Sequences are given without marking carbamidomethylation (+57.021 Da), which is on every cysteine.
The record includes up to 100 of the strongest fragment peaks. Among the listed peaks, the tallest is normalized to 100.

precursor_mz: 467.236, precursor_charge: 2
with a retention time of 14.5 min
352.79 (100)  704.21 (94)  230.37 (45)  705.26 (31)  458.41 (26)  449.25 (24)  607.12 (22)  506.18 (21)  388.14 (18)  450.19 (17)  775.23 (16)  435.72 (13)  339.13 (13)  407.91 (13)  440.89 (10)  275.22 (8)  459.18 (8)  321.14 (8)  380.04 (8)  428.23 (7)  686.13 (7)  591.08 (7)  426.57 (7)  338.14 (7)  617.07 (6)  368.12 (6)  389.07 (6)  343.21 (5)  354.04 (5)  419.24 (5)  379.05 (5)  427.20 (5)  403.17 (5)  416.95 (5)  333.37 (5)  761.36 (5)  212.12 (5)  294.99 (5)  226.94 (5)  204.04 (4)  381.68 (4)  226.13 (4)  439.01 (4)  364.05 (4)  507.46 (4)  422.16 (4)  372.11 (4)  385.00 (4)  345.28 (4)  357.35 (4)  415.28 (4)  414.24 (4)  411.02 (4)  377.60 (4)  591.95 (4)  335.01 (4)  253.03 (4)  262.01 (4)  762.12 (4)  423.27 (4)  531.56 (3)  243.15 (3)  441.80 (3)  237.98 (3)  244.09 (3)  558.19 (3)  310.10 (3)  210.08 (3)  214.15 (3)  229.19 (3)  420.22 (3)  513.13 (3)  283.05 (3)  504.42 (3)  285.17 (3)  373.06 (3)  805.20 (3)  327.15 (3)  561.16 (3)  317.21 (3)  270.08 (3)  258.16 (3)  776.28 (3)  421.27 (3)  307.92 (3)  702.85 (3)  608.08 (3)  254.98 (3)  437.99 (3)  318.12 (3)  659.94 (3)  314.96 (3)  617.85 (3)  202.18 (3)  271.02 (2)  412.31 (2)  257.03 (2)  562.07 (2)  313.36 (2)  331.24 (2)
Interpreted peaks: y2 at 204.04 | y3 at 275.22 | y5 at 419.24 | y6 at 506.18 | y7 at 607.12 | y8 at 704.21 | y8^2 at 352.79 | y9 at 775.23 | y9^2 at 388.14 | b3 at 230.37 | b4 at 327.15 | b5 at 428.23 | b3-H2O at 212.12 | p-H2O^2 at 458.41 | y7+i at 608.08 | y8+i at 705.26 | y9+i at 776.28
Sequence: SAAPTSGSAGK, near certain, 99%
Elemental formula: C37H64N12O16
Monoisotopic mass: 932.4563 Da
Matched intensity: 51%
Bonds covered: 7 of 10
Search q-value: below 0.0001
Order not shown by the fragments: S1-A2, G7-S8, G10-K11

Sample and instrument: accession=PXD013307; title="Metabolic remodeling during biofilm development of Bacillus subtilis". Biological source: Bacillus subtilis subsp. subtilis NCIB 3610 = ATCC 6051 = DSM 10. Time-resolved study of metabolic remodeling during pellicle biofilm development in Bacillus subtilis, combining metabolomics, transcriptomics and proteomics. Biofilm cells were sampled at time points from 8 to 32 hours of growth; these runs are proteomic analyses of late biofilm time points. Recorded for this sample: strain: NCIB 3610; material: pellicle biofilm cells; time: 28 h. The digestion used trypsin. Precursors were fragmented using HCD. Fragment m/z values are accurate only to about 0.5.